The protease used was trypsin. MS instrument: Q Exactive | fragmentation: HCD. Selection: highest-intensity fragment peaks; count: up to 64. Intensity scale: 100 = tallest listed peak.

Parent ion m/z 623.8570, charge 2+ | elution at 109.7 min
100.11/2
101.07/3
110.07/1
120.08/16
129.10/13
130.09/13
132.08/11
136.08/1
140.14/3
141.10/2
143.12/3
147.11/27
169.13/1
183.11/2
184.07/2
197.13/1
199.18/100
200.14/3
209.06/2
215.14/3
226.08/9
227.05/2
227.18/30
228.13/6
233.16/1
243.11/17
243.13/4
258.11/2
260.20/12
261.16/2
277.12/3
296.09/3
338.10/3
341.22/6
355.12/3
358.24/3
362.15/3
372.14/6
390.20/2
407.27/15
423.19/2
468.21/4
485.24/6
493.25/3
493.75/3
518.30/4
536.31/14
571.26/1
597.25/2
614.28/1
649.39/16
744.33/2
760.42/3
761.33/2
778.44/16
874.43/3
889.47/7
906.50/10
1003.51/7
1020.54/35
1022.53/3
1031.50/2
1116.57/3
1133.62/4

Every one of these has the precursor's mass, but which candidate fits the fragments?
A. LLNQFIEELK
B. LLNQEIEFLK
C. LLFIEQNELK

B, sequence LLNQEIEFLK. Compare the matched b and y ions: 8 for A, 11 for B and 5 for C.

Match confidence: 99%
Annotated peaks: 101.07 (immonium Q), 120.08 (immonium F), 129.10 (y_1-H2O), 130.09 (y_1-NH3), 147.11 (y_1), 199.18 (a_2), 200.14 (internal LN-CO), 215.14 (internal EI-CO), 227.18 (b_2), 228.13 (internal LN), 233.16 (internal FL-CO), 243.11 (internal NQ), 243.13 (internal EI), 258.11 (internal QE), 260.20 (y_2), 261.16 (internal FL), 277.12 (internal EF), 341.22 (b_3), 390.20 (internal IEF), 407.27 (y_3), 485.24 (internal LNQE), 518.30 (y_4-H2O), 536.31 (y_4), 649.39 (y_5), 778.44 (y_6), 889.47 (y_7-NH3), 906.50 (y_7), 1003.51 (y_8-NH3), 1020.54 (y_8), 1133.62 (y_9)